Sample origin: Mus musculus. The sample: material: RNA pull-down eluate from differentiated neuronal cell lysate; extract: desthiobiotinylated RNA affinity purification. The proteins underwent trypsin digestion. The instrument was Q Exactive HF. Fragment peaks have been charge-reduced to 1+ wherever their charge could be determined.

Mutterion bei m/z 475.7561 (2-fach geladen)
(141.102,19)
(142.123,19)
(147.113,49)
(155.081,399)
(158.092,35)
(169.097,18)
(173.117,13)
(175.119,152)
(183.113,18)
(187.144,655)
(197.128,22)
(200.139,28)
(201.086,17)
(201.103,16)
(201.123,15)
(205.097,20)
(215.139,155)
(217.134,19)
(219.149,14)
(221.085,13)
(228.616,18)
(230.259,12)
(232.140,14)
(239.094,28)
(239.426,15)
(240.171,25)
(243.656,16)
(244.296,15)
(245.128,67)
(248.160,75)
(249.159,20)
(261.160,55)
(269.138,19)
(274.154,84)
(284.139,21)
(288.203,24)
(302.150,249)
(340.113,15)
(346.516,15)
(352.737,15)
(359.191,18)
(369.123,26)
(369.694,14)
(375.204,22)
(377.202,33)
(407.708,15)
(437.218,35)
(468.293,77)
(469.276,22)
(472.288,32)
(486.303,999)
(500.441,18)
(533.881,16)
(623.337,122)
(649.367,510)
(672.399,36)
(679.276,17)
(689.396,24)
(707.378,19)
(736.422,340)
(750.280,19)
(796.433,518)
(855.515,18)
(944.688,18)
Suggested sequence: GPFYPTLR
Probability correct: 98%
Close rivals: none close
Modifications: none; Calculated mass: 949.5022 Da; Share of listed intensity explained: 74%; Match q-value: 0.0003; Neutral mass: 949.498 Da; Order not fixed by the main ion series: G1-P2, P5-T6
Fragment ions: 175.119 -> y1 | 288.203 -> y2 | 486.303 -> y4 | 243.656 -> y4++ | 649.367 -> y5 | 796.433 -> y6 | 155.081 -> b2 | 302.150 -> b3 | 158.092 -> y1-NH3 | 468.293 -> y4-H2O | 469.276 -> y4-NH3 | 284.139 -> b3-H2O | 274.154 -> a3 | 187.144 -> TL-CO internal | 197.128 -> TL-H2O internal | 215.139 -> TL internal | 217.134 -> PF-CO internal | 245.128 -> PF internal